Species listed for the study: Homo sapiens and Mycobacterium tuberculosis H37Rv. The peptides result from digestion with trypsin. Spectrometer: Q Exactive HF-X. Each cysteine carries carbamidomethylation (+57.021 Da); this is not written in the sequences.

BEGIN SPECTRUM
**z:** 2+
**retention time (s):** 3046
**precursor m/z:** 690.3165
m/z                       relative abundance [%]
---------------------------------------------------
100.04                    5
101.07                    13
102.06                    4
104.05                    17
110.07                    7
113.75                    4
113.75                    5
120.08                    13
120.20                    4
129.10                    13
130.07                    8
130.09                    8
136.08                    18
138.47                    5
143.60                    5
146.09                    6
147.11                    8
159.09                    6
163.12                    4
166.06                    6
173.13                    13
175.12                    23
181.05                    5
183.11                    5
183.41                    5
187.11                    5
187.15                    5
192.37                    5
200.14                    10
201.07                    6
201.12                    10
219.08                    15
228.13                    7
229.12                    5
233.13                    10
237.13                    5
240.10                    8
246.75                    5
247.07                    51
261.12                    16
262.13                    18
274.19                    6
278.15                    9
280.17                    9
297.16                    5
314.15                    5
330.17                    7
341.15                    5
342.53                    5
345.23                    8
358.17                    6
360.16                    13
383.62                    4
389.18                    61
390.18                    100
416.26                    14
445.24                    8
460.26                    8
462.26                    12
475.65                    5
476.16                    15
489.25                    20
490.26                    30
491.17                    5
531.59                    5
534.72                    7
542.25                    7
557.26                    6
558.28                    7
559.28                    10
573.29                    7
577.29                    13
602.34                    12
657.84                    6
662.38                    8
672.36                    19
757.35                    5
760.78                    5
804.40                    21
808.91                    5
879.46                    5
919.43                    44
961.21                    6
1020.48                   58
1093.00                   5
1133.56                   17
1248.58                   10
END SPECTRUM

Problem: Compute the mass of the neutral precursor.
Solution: 1378.618 Da, calculated as (m/z − 1.00728) × 2.

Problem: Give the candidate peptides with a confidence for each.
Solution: MDLTDDSWAAVR
Match probability: 99%
Also possible: nothing close

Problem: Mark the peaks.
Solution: 175.12 y1 +R, 274.19 y2 +V, 345.23 y3 +A, 416.26 y4 +A, 602.34 y5 +W, 804.40 y7 +DS, 919.43 y8 +D, 1020.48 y9 +T, 1133.56 y10 +L, 1248.58 y11 +D, 247.07 b2 +MD, 360.16 b3 +L, 558.28 y10-H2O 2+, 219.08 a2, 330.17 int DLT, 104.05 immonium M, 159.09 immonium W

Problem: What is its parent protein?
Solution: Transcription termination/antitermination protein NusG (nusG, P9WIU9, Mycobacterium tuberculosis), residues 113 to 124.

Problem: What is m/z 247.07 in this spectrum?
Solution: The peak at m/z 247.07 is assigned to b2, which represents the first 2 residues (MD), charge 1+.